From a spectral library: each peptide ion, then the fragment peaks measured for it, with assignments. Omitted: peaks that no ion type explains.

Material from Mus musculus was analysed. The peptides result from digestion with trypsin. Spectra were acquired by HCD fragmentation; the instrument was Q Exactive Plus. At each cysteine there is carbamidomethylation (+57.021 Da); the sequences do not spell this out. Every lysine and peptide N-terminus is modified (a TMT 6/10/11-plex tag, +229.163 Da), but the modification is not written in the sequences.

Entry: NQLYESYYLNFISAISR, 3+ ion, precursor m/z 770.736
102.06	17	immonium E
120.08	119	immonium F
136.08	999	immonium Y
158.09	41	y1-NH3
175.12	124	y1
183.11	30	internal IS-H2O
201.12	29	internal IS
228.13	47	internal LN
230.17	220	tag ion
234.12	46	internal NF-CO
245.12	67	y2-NH3
249.16	43	internal LY-CO
262.12	45	internal NF
262.15	71	y2
277.15	34	internal LY
293.11	39	internal YE
344.21	42	b1
358.21	28	y3-NH3
375.20	37	internal LNF
375.24	31	y3
444.28	41	a2
446.27	47	y4
472.27	210	b2
533.30	159	y5
557.36	27	a3
585.36	264	b3
646.39	164	y6
748.42	111	b4
793.46	72	y7
849.47	37	a5
877.46	105	b5
890.47	28	y8-NH3
907.50	139	y8
936.50	29	a6
946.48	141	b6-H2O
964.49	137	b6
1020.58	39	y9
1099.56	33	a7
1109.55	51	b7-H2O
1127.55	89	b7
1183.64	40	y10
1290.61	41	b8
Certainty: very high, 99%